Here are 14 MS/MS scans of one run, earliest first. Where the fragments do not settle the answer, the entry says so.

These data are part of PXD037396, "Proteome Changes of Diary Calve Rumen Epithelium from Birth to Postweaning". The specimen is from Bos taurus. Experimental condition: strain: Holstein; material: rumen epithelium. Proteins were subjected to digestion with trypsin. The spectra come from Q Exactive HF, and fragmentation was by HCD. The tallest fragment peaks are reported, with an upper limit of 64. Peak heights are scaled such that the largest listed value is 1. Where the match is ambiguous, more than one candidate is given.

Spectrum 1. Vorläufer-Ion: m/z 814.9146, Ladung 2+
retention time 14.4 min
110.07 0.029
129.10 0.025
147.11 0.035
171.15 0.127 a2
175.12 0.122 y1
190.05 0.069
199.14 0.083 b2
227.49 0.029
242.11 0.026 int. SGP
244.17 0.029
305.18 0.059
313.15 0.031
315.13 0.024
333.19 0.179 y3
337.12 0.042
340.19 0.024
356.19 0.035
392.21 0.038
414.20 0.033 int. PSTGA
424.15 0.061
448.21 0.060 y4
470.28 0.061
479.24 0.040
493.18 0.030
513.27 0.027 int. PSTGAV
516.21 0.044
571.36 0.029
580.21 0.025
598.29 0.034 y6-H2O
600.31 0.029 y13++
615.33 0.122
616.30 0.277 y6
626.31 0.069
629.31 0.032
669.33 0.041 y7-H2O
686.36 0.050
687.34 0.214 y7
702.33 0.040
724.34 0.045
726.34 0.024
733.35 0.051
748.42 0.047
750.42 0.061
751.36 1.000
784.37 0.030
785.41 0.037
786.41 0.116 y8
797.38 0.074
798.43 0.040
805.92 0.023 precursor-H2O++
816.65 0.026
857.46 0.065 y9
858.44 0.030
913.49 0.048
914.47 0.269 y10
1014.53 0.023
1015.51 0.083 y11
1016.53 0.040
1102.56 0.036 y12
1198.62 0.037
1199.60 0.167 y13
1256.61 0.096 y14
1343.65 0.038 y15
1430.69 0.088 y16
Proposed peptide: VVSSGPSTGAVAPAN[Deamidated]SAR
Reliability: very high, 99%

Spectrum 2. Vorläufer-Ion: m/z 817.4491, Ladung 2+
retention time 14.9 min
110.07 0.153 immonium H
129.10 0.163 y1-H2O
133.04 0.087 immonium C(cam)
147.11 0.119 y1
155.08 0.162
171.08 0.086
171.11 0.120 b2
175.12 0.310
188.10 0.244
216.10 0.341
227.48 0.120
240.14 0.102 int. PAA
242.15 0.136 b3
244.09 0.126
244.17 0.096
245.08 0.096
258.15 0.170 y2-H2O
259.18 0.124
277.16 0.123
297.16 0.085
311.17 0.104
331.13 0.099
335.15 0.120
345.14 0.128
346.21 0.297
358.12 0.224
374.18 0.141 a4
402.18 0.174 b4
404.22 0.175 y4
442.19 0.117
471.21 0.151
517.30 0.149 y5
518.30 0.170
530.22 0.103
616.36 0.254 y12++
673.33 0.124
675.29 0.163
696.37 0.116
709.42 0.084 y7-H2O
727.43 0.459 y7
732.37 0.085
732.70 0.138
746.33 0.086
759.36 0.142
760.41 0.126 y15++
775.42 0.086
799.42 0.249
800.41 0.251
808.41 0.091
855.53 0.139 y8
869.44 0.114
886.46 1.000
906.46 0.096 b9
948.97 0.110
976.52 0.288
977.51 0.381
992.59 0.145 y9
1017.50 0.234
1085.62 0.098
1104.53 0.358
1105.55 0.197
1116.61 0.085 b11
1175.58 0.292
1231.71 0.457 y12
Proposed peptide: IGAC[Carbamidomethyl]PAAHKPLLGAEK at M+1
Reliability: very high, 99%

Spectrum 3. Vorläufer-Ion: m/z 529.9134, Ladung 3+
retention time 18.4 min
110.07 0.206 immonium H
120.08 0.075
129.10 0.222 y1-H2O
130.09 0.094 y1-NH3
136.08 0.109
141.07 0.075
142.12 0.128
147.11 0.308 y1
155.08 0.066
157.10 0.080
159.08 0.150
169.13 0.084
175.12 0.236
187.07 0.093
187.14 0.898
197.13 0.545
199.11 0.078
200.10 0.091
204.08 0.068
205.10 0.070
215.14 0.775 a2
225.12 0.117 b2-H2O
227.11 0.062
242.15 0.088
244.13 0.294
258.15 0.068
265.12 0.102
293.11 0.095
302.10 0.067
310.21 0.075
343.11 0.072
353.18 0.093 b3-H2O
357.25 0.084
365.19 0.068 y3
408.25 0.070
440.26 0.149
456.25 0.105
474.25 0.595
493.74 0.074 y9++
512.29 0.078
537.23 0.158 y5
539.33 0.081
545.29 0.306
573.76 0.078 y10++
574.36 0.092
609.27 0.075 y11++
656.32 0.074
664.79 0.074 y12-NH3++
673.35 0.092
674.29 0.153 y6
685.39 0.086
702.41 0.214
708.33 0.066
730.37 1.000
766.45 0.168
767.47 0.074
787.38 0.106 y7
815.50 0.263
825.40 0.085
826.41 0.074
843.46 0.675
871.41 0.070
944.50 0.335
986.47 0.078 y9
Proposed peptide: ELQAC[Carbamidomethyl]AQLHGN[Deamidated]SMK
Reliability: very high, 98%

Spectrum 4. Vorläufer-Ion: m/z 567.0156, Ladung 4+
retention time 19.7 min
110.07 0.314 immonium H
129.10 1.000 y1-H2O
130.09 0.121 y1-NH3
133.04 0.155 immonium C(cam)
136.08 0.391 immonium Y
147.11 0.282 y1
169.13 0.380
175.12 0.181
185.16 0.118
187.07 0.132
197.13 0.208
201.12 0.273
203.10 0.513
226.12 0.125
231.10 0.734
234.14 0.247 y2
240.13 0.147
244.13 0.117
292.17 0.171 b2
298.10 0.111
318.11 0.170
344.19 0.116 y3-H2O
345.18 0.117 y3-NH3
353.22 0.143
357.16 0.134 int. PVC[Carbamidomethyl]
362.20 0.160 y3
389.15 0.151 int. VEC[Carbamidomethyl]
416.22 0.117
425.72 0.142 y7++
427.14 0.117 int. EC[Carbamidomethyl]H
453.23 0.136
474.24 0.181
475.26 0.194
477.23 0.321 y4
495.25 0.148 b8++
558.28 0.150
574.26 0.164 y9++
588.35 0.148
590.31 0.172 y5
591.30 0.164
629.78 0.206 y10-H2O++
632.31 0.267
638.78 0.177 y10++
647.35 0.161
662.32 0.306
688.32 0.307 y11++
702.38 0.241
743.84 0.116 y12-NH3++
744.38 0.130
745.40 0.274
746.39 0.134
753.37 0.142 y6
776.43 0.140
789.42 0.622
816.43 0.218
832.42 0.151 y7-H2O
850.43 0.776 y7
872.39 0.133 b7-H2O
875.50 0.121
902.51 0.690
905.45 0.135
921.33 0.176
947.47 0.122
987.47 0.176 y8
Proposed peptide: YKPVC[Carbamidomethyl]NQVEC[Carbamidomethyl]HPYLN[Deamidated]QSK
Reliability: very high, 99%

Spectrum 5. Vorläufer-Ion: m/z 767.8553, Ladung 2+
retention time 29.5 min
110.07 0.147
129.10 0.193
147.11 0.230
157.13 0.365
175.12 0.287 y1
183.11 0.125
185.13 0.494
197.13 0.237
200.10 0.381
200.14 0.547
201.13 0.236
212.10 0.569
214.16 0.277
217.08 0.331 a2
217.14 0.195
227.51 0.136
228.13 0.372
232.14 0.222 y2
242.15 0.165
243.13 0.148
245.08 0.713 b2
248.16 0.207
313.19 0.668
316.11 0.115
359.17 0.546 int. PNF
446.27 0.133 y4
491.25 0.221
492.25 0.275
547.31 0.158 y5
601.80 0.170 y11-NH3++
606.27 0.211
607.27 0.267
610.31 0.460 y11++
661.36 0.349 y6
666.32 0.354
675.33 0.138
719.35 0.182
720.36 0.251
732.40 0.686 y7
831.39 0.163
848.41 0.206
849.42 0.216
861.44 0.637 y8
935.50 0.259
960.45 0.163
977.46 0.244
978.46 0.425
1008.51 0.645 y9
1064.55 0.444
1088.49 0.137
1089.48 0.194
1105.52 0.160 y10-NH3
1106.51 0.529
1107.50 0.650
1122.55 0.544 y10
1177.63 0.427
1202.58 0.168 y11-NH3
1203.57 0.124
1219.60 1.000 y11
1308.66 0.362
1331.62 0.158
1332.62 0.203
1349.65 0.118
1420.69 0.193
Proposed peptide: DEAPNFEANTTIGR
Reliability: very high, 99%

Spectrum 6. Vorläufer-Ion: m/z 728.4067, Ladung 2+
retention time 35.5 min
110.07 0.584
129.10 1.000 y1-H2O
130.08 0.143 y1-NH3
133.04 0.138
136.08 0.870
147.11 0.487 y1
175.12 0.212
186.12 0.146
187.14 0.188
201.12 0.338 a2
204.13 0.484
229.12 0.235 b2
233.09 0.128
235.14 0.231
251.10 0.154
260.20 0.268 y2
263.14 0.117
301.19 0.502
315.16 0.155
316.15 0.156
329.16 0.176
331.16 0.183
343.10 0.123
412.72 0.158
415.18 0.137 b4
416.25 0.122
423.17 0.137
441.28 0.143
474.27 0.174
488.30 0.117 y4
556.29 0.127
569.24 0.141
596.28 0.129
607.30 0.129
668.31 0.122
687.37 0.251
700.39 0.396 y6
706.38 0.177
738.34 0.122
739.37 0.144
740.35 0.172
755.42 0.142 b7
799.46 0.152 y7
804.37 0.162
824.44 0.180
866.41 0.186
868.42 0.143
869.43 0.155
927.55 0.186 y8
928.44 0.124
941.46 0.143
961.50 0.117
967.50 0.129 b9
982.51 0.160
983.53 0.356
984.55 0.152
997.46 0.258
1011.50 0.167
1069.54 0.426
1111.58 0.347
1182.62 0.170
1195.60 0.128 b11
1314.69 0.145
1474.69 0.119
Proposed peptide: VEGEIKVPDVELK at M+1
Reliability: very high, 99%

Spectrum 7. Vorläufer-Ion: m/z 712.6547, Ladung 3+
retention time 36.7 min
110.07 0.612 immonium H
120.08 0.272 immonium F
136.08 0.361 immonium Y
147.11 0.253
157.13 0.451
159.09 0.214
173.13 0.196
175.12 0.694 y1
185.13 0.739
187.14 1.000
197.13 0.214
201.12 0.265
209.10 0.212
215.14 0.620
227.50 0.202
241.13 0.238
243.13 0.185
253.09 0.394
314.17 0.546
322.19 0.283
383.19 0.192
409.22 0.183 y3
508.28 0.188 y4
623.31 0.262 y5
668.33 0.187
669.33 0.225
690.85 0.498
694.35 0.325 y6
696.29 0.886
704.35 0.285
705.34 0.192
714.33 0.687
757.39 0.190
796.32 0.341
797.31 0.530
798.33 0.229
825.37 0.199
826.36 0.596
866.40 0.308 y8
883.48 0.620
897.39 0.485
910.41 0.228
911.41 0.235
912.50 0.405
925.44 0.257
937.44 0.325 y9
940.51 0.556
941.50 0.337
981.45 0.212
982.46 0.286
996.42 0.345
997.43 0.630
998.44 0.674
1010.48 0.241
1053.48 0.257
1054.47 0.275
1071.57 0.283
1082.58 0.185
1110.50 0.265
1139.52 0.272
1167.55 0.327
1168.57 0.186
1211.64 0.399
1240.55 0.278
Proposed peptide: QSYLYHDYQAGDADVFSR at M+1
Reliability: high, 85%
Other possibilities: something unlisted - very low, 15%

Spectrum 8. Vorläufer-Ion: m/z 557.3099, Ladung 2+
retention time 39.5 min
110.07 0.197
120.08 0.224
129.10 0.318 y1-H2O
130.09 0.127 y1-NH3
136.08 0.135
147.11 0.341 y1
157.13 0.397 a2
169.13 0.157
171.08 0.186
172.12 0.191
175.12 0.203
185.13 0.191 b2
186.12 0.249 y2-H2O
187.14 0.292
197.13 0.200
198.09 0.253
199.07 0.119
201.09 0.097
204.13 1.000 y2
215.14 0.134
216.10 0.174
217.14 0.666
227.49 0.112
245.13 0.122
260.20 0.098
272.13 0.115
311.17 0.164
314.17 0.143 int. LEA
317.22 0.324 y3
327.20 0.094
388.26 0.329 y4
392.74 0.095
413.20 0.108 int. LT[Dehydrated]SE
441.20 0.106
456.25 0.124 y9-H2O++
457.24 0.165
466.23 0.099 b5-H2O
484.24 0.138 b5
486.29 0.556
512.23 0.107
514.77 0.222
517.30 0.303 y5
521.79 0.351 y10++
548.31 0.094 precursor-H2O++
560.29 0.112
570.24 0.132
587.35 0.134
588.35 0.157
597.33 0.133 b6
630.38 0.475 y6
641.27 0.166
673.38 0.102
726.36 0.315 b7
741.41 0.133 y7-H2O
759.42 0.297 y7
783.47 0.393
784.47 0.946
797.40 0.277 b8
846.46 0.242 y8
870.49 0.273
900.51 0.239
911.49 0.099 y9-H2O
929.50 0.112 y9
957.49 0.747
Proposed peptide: ALT[Dehydrated]SELEALGK
Reliability: high, 90%

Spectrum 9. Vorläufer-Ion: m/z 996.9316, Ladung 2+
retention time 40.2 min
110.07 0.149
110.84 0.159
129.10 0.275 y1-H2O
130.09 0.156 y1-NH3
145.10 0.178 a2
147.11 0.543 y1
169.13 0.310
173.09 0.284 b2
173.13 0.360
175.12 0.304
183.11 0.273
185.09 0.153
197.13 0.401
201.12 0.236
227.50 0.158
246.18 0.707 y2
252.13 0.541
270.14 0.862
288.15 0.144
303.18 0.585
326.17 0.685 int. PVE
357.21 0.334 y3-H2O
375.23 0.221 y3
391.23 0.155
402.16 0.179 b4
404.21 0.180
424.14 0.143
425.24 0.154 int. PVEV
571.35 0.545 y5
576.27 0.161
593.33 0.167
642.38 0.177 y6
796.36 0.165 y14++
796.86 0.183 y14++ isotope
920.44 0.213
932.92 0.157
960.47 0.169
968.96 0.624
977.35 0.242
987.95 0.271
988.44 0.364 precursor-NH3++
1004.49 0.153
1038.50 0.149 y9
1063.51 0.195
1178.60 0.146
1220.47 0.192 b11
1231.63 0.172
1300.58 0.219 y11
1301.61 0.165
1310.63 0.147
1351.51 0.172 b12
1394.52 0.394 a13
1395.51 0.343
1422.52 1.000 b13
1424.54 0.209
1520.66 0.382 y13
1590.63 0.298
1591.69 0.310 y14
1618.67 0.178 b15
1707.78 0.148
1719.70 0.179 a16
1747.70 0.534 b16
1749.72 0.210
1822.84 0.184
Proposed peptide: TANDAGYFDNEMAPVEVK with a sodium ion in place of a proton (+21.982 Da) (unlocalised)
Reliability: high, 90%

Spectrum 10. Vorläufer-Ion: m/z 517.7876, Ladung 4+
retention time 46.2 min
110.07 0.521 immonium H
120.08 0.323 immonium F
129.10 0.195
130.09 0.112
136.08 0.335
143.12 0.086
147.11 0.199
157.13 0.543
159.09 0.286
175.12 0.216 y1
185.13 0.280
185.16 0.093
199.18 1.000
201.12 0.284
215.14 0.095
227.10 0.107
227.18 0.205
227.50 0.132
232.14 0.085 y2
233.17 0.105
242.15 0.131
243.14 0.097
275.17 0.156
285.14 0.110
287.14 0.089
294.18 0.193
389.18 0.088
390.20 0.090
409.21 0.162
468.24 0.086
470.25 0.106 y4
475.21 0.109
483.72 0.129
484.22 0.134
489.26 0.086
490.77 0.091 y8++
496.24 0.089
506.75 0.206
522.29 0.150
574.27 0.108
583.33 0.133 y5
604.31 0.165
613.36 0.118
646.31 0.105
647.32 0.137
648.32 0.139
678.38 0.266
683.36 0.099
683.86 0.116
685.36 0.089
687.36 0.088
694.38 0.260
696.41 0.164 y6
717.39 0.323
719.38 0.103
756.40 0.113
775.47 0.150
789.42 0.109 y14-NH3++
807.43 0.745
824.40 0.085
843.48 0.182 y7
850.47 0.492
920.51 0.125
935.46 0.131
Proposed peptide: TTLRPSPSFVHFLLTHGR at M+2
Reliability: high, 90%

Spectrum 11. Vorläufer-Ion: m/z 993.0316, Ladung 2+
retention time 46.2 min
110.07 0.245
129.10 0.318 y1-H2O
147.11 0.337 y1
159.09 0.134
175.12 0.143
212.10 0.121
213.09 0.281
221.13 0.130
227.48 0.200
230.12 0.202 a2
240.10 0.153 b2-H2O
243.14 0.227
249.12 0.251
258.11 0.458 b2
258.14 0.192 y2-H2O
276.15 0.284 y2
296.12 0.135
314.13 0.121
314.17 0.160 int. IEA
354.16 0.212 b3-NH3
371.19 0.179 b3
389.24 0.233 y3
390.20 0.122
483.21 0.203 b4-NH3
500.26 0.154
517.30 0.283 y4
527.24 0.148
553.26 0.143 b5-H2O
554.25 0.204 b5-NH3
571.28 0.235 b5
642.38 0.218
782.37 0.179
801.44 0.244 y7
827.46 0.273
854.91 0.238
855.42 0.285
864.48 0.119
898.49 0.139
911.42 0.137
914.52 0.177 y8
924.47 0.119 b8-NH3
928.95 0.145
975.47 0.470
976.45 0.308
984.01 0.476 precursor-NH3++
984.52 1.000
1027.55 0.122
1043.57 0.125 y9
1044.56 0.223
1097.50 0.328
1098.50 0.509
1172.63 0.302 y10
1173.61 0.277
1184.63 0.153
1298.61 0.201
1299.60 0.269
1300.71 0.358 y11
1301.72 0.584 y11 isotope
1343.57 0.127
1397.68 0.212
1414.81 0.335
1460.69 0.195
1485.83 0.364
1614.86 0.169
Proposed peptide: QEIEALKEEIGNIQLEK at M+1
Reliability: very high, 99%

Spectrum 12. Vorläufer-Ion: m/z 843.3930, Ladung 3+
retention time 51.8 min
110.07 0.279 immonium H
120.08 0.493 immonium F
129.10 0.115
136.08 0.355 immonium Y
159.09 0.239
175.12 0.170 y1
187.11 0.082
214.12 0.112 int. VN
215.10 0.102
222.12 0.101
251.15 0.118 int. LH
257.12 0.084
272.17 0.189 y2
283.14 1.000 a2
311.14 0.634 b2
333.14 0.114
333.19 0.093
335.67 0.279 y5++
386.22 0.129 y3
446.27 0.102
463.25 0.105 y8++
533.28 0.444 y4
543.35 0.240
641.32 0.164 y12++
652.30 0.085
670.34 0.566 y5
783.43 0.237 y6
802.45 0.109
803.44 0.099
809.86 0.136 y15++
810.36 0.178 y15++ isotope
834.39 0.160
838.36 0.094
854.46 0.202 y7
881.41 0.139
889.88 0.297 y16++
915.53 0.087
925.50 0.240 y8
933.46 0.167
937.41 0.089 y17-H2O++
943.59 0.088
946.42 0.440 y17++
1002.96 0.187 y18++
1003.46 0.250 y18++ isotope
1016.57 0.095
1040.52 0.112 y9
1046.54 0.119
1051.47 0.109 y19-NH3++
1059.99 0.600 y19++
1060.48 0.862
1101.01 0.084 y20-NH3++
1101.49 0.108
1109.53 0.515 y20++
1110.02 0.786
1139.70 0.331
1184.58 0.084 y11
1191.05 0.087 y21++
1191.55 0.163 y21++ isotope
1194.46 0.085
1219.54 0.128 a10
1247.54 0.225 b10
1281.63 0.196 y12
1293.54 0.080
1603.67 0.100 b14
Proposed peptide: FYVNLLC[Carbamidomethyl]GEEPGSDAALHFNPR plus a sodium ion in place of a proton (+21.982 Da), site not determined
Reliability: high, 90%

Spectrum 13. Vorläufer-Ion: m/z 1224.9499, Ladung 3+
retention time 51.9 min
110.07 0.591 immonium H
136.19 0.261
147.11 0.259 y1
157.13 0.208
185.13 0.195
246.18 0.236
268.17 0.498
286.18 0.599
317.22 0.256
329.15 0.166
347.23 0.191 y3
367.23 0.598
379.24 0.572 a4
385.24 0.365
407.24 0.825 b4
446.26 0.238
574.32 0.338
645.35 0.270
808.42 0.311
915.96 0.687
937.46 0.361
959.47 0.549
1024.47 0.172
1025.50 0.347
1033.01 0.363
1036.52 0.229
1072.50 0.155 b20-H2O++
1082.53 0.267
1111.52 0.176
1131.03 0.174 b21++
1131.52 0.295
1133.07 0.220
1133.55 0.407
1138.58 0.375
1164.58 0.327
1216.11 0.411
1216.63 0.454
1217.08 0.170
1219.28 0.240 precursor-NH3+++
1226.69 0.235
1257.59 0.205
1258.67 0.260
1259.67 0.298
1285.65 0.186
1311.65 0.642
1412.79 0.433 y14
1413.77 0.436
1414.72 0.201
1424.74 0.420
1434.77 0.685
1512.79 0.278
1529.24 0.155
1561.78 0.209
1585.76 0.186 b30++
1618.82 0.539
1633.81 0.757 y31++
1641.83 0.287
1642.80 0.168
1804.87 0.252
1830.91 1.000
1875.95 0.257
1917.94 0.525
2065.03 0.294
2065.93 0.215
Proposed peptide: LGVHPLSC[Carbamidomethyl]HGWILGEHGDSSVPVWSGVNVAGVSLK + a sodium ion in place of a proton (+21.982 Da) (site open)
Reliability: low, 40%
Other possibilities: something unlisted - low, 60%

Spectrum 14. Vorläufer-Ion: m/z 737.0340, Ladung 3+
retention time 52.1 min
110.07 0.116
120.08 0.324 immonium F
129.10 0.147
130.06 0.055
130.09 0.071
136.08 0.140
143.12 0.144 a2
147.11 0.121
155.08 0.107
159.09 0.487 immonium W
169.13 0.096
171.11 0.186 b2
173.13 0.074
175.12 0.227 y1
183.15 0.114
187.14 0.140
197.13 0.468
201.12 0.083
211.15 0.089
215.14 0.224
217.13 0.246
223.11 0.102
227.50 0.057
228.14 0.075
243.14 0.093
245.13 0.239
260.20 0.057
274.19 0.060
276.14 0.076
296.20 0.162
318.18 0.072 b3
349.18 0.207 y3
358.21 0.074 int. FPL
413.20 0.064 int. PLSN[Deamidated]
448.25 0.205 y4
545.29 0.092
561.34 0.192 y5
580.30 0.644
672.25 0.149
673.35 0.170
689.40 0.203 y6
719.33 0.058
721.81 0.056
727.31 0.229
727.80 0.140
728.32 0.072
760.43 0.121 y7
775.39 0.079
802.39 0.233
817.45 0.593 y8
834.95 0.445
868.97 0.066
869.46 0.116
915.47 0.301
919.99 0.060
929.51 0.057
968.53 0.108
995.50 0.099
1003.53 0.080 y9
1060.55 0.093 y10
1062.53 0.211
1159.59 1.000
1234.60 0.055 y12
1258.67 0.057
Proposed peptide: AVFPLSN[Deamidated]GTSSSGWGAQLVSSR
Reliability: high, 85%
Other possibilities: something unlisted - very low, 15%